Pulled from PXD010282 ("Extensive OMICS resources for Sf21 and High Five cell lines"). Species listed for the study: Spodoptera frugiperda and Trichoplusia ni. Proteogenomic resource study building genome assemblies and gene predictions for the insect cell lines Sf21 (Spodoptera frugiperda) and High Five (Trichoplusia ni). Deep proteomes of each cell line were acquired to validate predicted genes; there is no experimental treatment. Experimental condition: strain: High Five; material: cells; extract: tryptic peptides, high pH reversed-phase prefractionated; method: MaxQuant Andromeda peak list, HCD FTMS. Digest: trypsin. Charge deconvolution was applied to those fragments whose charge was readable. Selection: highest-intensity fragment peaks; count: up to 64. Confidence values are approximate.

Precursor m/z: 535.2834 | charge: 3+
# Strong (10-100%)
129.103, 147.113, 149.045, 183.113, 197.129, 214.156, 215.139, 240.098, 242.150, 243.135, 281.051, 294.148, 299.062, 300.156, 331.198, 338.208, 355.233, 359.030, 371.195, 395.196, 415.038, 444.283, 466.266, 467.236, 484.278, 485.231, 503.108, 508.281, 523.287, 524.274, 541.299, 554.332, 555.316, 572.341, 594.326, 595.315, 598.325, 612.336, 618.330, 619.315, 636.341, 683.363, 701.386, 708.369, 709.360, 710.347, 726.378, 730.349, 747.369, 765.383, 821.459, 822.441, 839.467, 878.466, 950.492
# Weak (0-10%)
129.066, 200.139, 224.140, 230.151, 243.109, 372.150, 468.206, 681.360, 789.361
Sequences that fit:
- QILEGANLEQITM[Oxidation]K	0.99
Chemical formula: C68H118N18O24S
Error: -0.2 ppm
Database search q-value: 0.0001
Precursor neutral mass: 1602.828 Da
Identified fragments:
  147.113 y1
  294.148 y2
  395.196 y3
  508.281 y4
  636.341 y5
  765.383 y6
  878.466 y7
  242.150 b2
  355.233 b3
  484.278 b4
  541.299 b5
  612.336 b6
  726.378 b7
  839.467 b8
  129.103 y1-H2O
  230.151 y2-CH4SO
  331.198 y3-CH4SO
  444.283 y4-CH4SO
  572.341 y5-CH4SO
  618.330 y5-H2O
  619.315 y5-NH3
  701.386 y6-CH4SO
  747.369 y6-H2O
  224.140 b2-H2O
  338.208 b3-NH3
  466.266 b4-H2O
  523.287 b5-H2O
  524.274 b5-NH3
  594.326 b6-H2O
  595.315 b6-NH3
  708.369 b7-H2O
  821.459 b8-H2O
  822.441 b8-NH3
  950.492 b9-H2O
  214.156 a2
  129.066 GA internal
  197.129 IT-H2O internal
  215.139 IT internal
  243.109 GAN internal
  243.135 LE internal
  300.156 LEG internal
  371.195 LEQ internal
  372.150 EGAN internal